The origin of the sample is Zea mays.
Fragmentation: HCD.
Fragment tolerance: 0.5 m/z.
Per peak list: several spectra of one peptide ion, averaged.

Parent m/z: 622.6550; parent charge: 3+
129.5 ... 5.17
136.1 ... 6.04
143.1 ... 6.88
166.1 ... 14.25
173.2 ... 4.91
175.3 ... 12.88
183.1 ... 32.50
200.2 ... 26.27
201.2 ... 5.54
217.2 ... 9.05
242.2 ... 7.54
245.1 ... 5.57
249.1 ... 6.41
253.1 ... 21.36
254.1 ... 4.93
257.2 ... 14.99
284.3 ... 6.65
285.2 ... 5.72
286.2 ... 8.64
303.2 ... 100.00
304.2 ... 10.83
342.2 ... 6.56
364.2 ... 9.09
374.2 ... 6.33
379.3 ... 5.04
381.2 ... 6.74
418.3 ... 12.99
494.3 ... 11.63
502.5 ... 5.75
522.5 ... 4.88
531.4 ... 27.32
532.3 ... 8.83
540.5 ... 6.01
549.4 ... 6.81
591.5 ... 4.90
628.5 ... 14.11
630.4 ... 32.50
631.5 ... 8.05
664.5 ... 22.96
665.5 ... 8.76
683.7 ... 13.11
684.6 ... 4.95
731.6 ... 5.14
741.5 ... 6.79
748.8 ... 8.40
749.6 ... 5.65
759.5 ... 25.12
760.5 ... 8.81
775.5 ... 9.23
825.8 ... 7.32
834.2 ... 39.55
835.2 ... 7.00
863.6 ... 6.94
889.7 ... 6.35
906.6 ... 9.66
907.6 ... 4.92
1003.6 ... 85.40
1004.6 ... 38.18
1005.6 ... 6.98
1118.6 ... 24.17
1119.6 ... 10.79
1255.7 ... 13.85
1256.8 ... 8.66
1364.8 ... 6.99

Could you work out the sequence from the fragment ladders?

The precursor at m/z 622.6550, charge 3+, has a neutral mass of 1864.943 Da.

Beginning at water plus a proton (19.018), read the y ions from the C-terminus:
y1 175.3: +156.3 = R
y2 303.2: +127.9 = K/Q
y3 418.3: +115.1 = D
y4 531.4: +113.1 = L/I
y5 630.4: +99.0 = V
y6 759.5: +129.1 = E
y7 906.6: +147.1 = F
y8 1003.6: +97.0 = P
y9 1118.6: +115.0 = D
y10 1255.7: +137.1 = H
From the last y ion up to MH+: 610.3 = an unresolved gap

b series from the N-terminal end, starting value H+ (1.007):
b2 200.2: +199.2 = possibly A + K/Q (order not shown)
b3 257.2: +57.0 = G
b? 863.6: +606.4 = an unresolved gap

Given the precursor mass, the b ion at 257.2 and the y ion at 1255.7 break bonds that are 354.1 apart: an unresolved gap

These steps get as far as (199.2 Da)G(354.1 Da)HDPFEVLD(K/Q)R, leaving the gaps open. Any L could be I.

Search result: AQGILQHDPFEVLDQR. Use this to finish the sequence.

- AQ: calculated 199.096, observed 199.2
- ILQ: calculated 354.227, observed 354.1
The whole peptide comes to 1864.943 Da, against 1864.943 measured.

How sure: 99%
Labelled peaks: 175.3 = y1 | 183.1 = b2-17 | 200.2 = b2 | 257.2 = b3 | 286.2 = y2-17 | 303.2 = y2 | 342.2 = a4 | 418.3 = y3 | 502.5 = y8^2 | 531.4 = y4 | 532.3 = y4 13C | 628.5 = y10^2 | 630.4 = y5 | 631.5 = y5 13C | 741.5 = y6-18 | 748.8 = y12^2 | 759.5 = y6 | 760.5 = y6 13C | 834.2 = y14^2 | 863.6 = b8 | 906.6 = y7 | 907.6 = y7 13C | 1003.6 = y8 | 1004.6 = y8 13C | 1118.6 = y9 | 1119.6 = y9 13C | 1255.7 = y10 | 1256.8 = y10 13C